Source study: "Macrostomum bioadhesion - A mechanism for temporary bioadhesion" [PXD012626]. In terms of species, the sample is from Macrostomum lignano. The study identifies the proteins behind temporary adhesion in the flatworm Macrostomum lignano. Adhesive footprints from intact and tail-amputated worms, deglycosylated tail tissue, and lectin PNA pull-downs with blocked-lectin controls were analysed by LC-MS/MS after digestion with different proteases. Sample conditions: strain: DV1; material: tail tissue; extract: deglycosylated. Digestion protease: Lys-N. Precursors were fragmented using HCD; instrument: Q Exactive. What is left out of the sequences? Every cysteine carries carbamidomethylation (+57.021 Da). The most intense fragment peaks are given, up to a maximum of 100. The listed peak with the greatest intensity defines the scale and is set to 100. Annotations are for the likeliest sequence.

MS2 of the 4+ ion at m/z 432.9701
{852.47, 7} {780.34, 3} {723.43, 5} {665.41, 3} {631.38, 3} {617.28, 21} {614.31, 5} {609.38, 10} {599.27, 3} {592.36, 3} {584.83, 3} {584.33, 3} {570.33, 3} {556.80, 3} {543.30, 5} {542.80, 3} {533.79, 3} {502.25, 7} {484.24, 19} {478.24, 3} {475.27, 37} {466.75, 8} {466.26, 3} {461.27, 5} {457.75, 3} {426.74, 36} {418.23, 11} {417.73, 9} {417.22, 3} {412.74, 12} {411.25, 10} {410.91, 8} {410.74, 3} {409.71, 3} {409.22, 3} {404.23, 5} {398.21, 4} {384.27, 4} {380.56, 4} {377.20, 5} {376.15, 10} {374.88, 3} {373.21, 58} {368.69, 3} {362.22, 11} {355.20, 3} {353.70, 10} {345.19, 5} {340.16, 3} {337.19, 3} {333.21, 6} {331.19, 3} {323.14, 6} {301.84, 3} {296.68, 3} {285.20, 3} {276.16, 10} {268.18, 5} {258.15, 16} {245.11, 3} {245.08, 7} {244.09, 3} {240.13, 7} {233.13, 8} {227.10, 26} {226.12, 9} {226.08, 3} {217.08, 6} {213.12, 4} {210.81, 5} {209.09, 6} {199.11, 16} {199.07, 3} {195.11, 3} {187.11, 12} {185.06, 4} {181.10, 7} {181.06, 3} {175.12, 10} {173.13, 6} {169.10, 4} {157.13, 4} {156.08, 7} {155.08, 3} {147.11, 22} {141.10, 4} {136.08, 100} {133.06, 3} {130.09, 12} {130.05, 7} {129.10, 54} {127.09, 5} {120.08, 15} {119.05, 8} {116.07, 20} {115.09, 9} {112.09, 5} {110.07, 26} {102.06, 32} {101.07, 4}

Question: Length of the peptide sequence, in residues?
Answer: Length: 14 residues.

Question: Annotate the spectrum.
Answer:
m/z 101.07: immonium Q
m/z 102.06: immonium E
m/z 112.09: immonium R-NH3
m/z 129.10: y1-H2O
m/z 130.09: y1-NH3
m/z 136.08: immonium Y
m/z 147.11: y1
m/z 187.11: y3++
m/z 199.11: int. EP-CO
m/z 209.09: int. EP-H2O
m/z 217.08: int. DE-CO
m/z 226.08: int. NE-H2O
m/z 226.12: int. PQ
m/z 227.10: int. EP
m/z 244.09: int. NE
m/z 245.08: int. DE
m/z 258.15: y2-H2O
m/z 268.18: b2-NH3
m/z 276.16: y2
m/z 285.20: b2
m/z 296.68: b5-NH3++
m/z 340.16: int. PQN
m/z 353.70: b6-NH3++
m/z 355.20: y3-H2O
m/z 362.22: b6++
m/z 373.21: y3
m/z 376.15: int. PYD
m/z 384.27: b3
m/z 417.73: b7-H2O++
m/z 418.23: b7-NH3++
m/z 426.74: b7++
m/z 466.26: b8-H2O++
m/z 466.75: b8-NH3++
m/z 475.27: b8++
m/z 484.24: y4-H2O
m/z 502.25: y4
m/z 556.80: b9++
m/z 592.36: b5-NH3
m/z 599.27: y5-H2O
m/z 609.38: b5
m/z 614.31: b10++
m/z 617.28: y5
m/z 723.43: b6
m/z 780.34: y6
m/z 852.47: b7

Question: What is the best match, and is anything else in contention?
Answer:
#1 KRVPQNEPYDEPEK [confident]

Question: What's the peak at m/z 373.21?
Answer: Peak m/z 373.21 -> y3: the last 3 residues (PEK), charge 1+.

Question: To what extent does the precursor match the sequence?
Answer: Referenced to the computed m/z of 432.9692, the error is +2.0 ppm.

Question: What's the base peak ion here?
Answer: At m/z 136.08 the ion is immonium Y, which denotes the immonium ion of tyrosine.